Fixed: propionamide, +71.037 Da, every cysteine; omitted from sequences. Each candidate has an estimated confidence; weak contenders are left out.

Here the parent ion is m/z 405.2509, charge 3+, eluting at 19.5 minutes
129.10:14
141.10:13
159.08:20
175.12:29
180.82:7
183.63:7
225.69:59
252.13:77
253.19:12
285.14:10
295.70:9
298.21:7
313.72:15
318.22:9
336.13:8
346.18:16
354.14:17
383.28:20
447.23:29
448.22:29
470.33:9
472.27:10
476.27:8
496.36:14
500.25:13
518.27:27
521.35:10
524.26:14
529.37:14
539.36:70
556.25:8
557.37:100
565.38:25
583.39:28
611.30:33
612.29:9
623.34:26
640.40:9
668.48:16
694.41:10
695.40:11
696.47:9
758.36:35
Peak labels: y(1)+ +R = 175.12, y(3)+ +GN = 346.18, y(4)+ +T = 447.23, y(5)+ +A = 518.27, b(3)+ +RIL = 383.28, b(4)+ +I = 496.36, b(5)+ +S = 583.39, b(6)+ +L = 696.47, y(5)-H2O+ = 500.25, b(3)-NH3++ = 183.63, b(5)-H2O+ = 565.38, a(6)+ = 668.48
Putative IDs:
#1 RILISLATGNR: 0.99
Calculated mass: 1212.7303 Da | Mass error: +0.5 ppm | Matched intensity: 25% | Bond coverage: 7 of 10 | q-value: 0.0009 | Neutral mass: 1212.731 Da

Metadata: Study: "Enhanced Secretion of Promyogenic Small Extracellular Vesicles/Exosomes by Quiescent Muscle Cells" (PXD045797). In terms of species, the sample is from Mus musculus. Sample details: strain: C2C12A2 myoblast subclone; material: small extracellular vesicles (exosomes) from culture supernatant; extract: ultracentrifugation exosome pellet, SDS-PAGE in-gel trypsin digest. Digestion enzyme: trypsin. Peptides were fragmented with HCD and the spectra were recorded on Orbitrap Exploris 240.